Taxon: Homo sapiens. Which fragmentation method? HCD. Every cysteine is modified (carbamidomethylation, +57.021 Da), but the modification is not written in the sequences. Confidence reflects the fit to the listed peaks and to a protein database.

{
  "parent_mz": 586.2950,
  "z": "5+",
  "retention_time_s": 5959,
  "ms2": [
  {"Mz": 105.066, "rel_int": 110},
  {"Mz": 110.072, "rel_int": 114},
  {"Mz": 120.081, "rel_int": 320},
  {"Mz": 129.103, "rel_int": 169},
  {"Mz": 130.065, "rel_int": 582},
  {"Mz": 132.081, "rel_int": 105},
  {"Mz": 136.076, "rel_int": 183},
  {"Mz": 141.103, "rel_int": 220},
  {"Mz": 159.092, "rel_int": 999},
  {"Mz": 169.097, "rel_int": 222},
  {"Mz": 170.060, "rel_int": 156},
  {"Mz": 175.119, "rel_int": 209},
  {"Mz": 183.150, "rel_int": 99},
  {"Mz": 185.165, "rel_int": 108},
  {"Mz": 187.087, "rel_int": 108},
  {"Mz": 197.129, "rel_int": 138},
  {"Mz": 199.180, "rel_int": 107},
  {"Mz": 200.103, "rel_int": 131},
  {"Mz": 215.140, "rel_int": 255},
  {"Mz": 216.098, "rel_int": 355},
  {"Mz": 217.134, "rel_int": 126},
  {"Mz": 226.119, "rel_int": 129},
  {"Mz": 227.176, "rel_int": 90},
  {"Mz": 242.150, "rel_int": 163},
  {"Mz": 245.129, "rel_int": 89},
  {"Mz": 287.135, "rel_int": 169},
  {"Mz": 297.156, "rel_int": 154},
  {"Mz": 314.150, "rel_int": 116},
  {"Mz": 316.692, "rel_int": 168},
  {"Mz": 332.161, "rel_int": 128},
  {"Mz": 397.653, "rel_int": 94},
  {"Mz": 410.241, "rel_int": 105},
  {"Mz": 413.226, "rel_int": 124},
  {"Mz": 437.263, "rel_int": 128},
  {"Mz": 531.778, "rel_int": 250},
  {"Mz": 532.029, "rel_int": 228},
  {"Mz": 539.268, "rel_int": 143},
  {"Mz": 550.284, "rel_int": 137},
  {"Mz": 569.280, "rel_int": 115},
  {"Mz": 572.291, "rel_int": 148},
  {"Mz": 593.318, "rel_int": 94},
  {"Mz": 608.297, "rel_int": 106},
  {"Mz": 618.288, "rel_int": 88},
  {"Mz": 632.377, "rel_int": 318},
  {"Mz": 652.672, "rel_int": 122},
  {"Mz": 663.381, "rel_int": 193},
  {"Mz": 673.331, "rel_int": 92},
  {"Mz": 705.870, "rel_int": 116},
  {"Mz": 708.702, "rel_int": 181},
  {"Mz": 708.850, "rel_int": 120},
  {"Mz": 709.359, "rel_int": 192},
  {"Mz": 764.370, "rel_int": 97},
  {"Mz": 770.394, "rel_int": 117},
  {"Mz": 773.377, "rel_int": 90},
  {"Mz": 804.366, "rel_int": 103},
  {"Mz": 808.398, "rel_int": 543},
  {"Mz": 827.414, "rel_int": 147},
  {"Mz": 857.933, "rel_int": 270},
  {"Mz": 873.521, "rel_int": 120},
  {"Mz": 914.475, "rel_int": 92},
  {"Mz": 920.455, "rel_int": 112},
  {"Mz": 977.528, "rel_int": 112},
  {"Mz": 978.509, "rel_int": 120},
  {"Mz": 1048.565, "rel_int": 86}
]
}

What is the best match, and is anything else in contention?
SQAPFSWPAGALVAQACHAATAALHTHR - 99%

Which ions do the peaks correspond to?
110.072 (Imm-H), 120.081 (Imm-F), 141.103 (int. AP-CO), 159.092 (Imm-W), 169.097 (int. AP), 175.119 (y1), 200.103 (int. QA), 216.098 (b2), 217.134 (int. PF-CO), 226.119 (int. PAG), 242.150 (int. GAL), 245.129 (int. PF), 287.135 (b3), 297.156 (int. QAP), 314.150 (int. PFS-H2O), 332.161 (int. PFS), 410.241 (int. PAGAL), 413.226 (y3), 539.268 (y15+++), 550.284 (y4), 572.291 (y16+++), 593.318 (y11++), 618.288 (b6), 652.672 (y19+++), 673.331 (y12++), 708.702 (y21+++), 708.850 (y13++), 764.370 (y14-NH3++), 804.366 (b7), 808.398 (y15++), 857.933 (y16++), 914.475 (y17++), 977.528 (y9), 978.509 (y19++), 1048.565 (y10)